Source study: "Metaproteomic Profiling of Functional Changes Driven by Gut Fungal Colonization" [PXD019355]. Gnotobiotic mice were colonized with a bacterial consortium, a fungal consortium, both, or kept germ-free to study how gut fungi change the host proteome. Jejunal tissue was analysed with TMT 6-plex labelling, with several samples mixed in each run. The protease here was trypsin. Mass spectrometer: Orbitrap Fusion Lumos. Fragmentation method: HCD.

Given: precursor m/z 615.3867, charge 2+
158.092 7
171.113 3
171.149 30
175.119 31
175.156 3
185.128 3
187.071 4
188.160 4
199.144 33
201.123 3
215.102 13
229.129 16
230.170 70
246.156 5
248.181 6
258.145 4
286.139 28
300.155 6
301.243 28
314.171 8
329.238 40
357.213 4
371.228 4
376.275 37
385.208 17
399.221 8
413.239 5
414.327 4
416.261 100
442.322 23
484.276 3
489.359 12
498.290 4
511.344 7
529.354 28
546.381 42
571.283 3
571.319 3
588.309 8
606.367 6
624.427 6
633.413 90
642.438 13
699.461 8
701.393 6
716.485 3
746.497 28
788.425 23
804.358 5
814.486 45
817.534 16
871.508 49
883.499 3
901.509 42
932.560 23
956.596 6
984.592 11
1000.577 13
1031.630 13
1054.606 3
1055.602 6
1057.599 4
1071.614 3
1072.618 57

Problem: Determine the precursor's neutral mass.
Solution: Neutral mass: 1228.759 Da; formula: (m/z − 1.00728) × 2.

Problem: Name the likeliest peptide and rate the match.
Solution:
1. VVVDALSGLK(tmt) [0.99]

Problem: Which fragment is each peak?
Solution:
y4 633.413
cleaved tag 230.170
y3 546.381
y1 376.275
b2 199.144
a2 171.149
y5 746.497
int. VDA 286.139
y3-NH3 529.354
y7 932.560
int. VVDA 385.208
y6 817.534
y8 1031.630
y2 489.359
int. VVD 314.171
int. VDAL 399.221
int. DAL 300.155
b4 413.239
int. LSGL 371.228
int. LSG 258.145
b5 484.276